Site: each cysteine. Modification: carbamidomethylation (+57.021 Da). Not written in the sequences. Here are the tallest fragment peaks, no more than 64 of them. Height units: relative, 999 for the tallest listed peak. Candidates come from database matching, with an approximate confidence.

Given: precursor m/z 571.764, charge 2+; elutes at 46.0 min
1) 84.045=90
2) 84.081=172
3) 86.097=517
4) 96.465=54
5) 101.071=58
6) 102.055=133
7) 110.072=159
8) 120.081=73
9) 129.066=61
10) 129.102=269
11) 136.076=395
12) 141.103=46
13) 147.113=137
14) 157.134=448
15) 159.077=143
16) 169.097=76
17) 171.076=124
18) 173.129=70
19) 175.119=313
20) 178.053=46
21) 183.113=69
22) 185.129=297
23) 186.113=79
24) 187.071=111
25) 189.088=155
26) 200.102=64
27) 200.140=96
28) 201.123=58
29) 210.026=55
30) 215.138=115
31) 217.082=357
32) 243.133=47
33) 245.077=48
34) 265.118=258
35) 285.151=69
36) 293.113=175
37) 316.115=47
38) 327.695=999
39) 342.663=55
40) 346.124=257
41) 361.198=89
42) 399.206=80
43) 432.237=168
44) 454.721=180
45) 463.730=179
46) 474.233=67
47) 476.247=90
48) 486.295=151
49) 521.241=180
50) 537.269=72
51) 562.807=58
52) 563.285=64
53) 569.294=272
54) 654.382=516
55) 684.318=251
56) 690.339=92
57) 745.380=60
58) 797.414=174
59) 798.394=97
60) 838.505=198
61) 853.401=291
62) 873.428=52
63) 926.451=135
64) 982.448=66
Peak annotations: 84.045 imm. E-H2O | 86.097 imm. L/I | 102.055 imm. E | 110.072 imm. H | 175.119 y(1) | 189.088 a(2) | 217.082 b(2) | 285.151 y(4)++ | 342.663 y(5)++ | 346.124 b(3) | 361.198 y(2) | 399.206 y(6)++ | 432.237 y(3) | 454.721 y(7)-H2O++ | 463.730 y(7)++ | 521.241 y(8)++ | 569.294 y(4) | 684.318 y(5) | 797.414 y(6) | 926.451 y(7)
Best match: TDELDHAWR
ID confidence: 0.99
Could also be: none found
Modifications: none; Theoretical neutral mass: 1141.5152 Da; Cleavages seen: 8 of 8

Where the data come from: The study's record names Caenorhabditis briggsae and Pristionchus pacificus. Recorded for this sample: material: whole animals (gravid adults); genotype: wild type; treatment: IgG control (rabbit IgG); time: adult; extract: immunoprecipitation. For digestion, trypsin was used. Setup: Q Exactive Plus, HCD.